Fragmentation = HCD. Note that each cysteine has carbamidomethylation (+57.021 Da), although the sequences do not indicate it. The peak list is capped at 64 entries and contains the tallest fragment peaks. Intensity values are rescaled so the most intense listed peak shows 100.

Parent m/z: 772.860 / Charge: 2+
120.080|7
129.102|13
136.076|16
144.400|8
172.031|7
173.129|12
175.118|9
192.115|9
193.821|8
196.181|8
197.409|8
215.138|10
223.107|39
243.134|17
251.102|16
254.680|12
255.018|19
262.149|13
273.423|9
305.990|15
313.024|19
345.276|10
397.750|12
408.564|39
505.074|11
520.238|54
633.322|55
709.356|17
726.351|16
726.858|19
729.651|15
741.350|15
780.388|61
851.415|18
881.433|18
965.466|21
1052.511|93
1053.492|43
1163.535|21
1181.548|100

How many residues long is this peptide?
A total of 13 residues.

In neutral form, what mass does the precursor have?
Mass (neutral) 1543.705 Da, computed as (m/z − 1.00728) × 2.

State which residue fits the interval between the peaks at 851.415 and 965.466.
They sit 114.051 apart, and that matches asparagine (N) (residue mass 114.043).

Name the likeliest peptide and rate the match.
YSIESNAFIEESR
Estimated confidence: 90%
Alternatives: none found

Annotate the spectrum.
y1	175.118
y2	262.149
y4	520.238
y5	633.322
y6	780.388
y7	851.415
y8	965.466
y9	1052.511
y10	1181.548
b2	251.102
y10-H2O	1163.535
a2	223.107
int(IE-CO)	215.138
int(IE)	243.134
F immonium	120.080
Y immonium	136.076

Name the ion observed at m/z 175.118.
That peak, m/z 175.118, is y1: the last residue (R), charge 1+.

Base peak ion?
mz=1181.548; ion=y10; description=the last 10 residues (ESNAFIEESR), charge 1+